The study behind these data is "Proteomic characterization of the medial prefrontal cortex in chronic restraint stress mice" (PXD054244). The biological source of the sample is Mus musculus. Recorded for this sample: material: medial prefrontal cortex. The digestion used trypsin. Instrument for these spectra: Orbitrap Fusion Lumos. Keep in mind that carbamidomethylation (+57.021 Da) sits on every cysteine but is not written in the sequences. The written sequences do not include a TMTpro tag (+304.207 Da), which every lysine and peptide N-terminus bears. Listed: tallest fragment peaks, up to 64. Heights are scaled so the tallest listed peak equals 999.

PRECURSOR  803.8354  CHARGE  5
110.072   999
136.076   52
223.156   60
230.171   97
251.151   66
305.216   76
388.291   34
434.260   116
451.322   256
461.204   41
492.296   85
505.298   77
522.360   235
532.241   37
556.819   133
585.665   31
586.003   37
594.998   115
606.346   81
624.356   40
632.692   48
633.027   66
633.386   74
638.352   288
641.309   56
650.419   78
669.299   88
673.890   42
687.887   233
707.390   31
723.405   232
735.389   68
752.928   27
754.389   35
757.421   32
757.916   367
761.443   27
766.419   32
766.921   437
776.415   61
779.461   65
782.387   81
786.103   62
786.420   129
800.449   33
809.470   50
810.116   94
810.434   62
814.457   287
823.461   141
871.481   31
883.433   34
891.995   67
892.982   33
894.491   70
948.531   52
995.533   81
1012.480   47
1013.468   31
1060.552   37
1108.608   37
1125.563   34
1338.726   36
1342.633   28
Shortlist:
  KMDEYVASLHLPTFDAHLTELTDEQAK, probability 0.99
Precursor mass error: +4.4 ppm
Matched intensity: 76%
Bond coverage: 16 of 26
Protein's organism: Mus musculus
Neutral mass: 4014.141 Da
Order not fixed by the main ion series: K1-D3, P12-L18, T19-L21
Assigned peaks: imm(H) 110.07, imm(Y) 136.08, LH-CO internal 223.16, LH internal 251.15, intact tag 305.22, y(1) 451.32, PTFD internal 461.20, b(3)^2 492.30, y(2) 522.36, PTFDA internal 532.24, b(4)^2 556.82, b(10)^3 595.00, b(11)^3 632.69, b(11)^3+i 633.03, y(3)-NH3 633.39, b(5)^2 638.35, y(3) 650.42, PTFDAH internal 669.30, b(6)^2 687.89, b(7)^2 723.41, b(8)-H2O^2 757.92, b(8)^2 766.92, y(4) 779.46, y(11)-NH3^2 786.42, b(9)-H2O^2 814.46, b(9)^2 823.46, b(10)^2 892.00, y(5) 894.49, b(11)^2 948.53, y(6) 995.53, y(16)^2 1060.55, y(9) 1338.73